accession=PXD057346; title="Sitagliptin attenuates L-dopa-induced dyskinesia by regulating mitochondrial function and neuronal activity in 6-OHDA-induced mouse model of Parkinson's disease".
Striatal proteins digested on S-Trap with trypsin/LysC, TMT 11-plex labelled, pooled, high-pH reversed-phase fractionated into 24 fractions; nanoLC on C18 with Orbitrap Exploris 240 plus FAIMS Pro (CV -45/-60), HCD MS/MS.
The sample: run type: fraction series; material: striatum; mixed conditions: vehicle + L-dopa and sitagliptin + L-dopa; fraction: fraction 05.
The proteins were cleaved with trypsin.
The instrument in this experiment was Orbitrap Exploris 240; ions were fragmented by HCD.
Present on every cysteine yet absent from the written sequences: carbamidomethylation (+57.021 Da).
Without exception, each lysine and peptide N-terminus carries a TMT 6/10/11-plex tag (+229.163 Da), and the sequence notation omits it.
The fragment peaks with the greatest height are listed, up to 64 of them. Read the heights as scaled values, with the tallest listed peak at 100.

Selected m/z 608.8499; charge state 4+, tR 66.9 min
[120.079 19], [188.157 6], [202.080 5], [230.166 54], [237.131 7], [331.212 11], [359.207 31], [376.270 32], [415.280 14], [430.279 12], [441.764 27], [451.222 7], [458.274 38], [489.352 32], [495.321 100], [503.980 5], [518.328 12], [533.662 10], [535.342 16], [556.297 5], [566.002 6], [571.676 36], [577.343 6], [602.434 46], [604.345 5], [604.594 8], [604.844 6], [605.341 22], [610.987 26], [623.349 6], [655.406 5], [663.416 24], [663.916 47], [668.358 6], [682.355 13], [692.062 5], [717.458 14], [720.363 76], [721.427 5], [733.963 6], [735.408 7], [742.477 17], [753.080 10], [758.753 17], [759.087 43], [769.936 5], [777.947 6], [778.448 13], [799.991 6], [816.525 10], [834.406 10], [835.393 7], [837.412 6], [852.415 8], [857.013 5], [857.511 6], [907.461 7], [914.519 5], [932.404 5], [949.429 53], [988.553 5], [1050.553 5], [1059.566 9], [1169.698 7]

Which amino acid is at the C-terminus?
Lysine, i.e. K.

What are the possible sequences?
EVFDNDGKPRVDILK
Confidence: confident, 99%
Next best: none close

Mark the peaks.
y1 376.27
y2 489.35
y3 602.43
y4 717.46
y5 816.53
y7 2+ 535.34
y9 2+ 742.48
y9 3+ 495.32
y10 2+ 799.99
y10 3+ 533.66
y11 2+ 857.01
y11 3+ 571.68
y12 2+ 914.52
y14 3+ 692.06
b1 359.21
b2 458.27
b3 605.34
b4 720.36
b5 834.41
b6 949.43
b8 2+ 682.36
b12 3+ 610.99
y9-NH3 2+ 733.96
b6-NH3 932.40
b12-NH3 2+ 907.46
a1 331.21
a2 430.28
a3 577.34
precursor-H2O 4+ 604.35
precursor-NH3 4+ 604.59
int GK 415.28
immonium F 120.08
intact tag 230.17
precursor-NH3 4+ iso1 604.84
y11 2+ iso1 857.51

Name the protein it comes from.
Protein phosphatase 3 catalytic subunit alpha (Ppp3ca, P63328), residues 33 to 47.

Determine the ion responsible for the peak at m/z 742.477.
The ion at m/z 742.477 is y9 2+, corresponding to the last 9 residues (GKPRVDILK), charge 2+.

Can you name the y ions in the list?
y1, y2, y3, y4, y5, y7, y9, y10, y11, y12 and y14.

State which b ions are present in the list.
b1, b2, b3, b4, b5, b6, b8 and b12.